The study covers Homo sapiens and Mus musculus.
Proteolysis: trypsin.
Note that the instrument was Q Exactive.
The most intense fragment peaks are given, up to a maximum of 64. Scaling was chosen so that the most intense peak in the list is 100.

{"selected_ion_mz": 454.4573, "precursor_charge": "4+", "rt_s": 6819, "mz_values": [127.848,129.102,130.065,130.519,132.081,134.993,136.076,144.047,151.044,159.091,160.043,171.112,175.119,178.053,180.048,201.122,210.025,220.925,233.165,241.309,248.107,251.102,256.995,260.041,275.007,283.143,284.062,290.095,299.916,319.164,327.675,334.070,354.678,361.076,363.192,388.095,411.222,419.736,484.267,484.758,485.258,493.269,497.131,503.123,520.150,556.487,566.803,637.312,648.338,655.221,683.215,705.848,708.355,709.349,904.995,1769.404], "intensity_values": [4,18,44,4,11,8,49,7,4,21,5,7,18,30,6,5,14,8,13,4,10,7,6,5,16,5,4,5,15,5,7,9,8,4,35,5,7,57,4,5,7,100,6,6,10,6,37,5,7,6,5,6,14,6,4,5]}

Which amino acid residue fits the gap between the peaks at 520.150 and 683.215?
The interval measures 163.065 and matches tyrosine (Y), residue mass 163.063.

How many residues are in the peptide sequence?
14 amino acid residues.

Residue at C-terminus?
Arginine, R.

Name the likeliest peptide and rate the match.
WCDDYFFIAHRGER
Estimated confidence: 0.99
Close rivals: -

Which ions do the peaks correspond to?
* 136.076 = imm(Y)
* 159.091 = imm(W)
* 175.119 = y1
* 290.095 = b2
* 319.164 = y5-NH3++
* 327.675 = y5++
* 334.070 = internal CDD
* 354.678 = y6-NH3++
* 363.192 = y6++
* 411.222 = y7-NH3++
* 419.736 = y7++
* 484.267 = y8-H2O++
* 484.758 = y8-NH3++
* 493.269 = y8++
* 497.131 = internal CDDY
* 520.150 = b4
* 566.803 = y9++
* 637.312 = y5-NH3
* 648.338 = y10++
* 655.221 = a5
* 683.215 = b5
* 705.848 = y11++
* 708.355 = y6-NH3

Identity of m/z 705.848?
The identity of the m/z 705.848 peak is y11++: the last 11 residues (DYFFIAHRGER), charge 2+.